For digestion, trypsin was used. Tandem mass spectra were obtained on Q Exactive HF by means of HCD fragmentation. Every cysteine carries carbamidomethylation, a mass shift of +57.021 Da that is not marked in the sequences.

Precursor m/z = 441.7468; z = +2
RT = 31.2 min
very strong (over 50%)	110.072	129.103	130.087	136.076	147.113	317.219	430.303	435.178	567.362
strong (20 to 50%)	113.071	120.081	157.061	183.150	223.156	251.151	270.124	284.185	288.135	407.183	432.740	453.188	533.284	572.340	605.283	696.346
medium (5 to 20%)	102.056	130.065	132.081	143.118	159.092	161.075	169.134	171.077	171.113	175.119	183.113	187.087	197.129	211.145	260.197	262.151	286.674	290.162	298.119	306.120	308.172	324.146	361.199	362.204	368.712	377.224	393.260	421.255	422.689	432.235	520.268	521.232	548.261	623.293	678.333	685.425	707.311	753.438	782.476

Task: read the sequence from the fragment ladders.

The precursor m/z of 441.7468 at charge 2+ translates to a neutral mass of 881.479 Da.

Reading from the C-terminal end, the y series starts at water plus a proton (19.018):
y1 147.113: +128.095 = K
y2 260.197: +113.084 = L/I
y3 317.219: +57.022 = G
y4 430.303: +113.084 = L/I
y5 567.362: +137.059 = H
y6 753.438: +186.076 = W
From the final y ion to the whole peptide (MH+): 129.05 = E

b series, reading in from the N-terminus, initial value a proton (1.007):
b 453.188: +452.181 = residues not identified by this step
b 623.293: +170.105 = perhaps A + V, or G + L/I (order unknown)
Mass difference, last b ion to MH+ minus H2O: 241.18 = perhaps K + L/I (order unknown)

This spectrum was matched to EWHIGLK, which has a computed mass of 881.476 Da. The steps do not tell L from I, so the letters chosen there are not shown by the ladders.

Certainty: 0.99
Peak annotations: 147.113 y1, 260.197 y2, 317.219 y3, 430.303 y4, 567.362 y5, 284.185 y5^2, 753.438 y6, 377.224 y6^2, 453.188 b3, 623.293 b5, 129.103 y1-18, 130.087 y1-17, 368.712 y6-17^2, 298.119 b2-18, 435.178 b3-18, 548.261 b4-18, 605.283 b5-18, 102.056 a1, 288.135 a2, 432.740 prec-18^2, 143.118 int IG-28, 171.113 int IG, 223.156 int HI-28, 251.151 int HI, 308.172 int HIG, 324.146 int WH, 421.255 int HIGL, 110.072 immonium H, 159.092 immonium W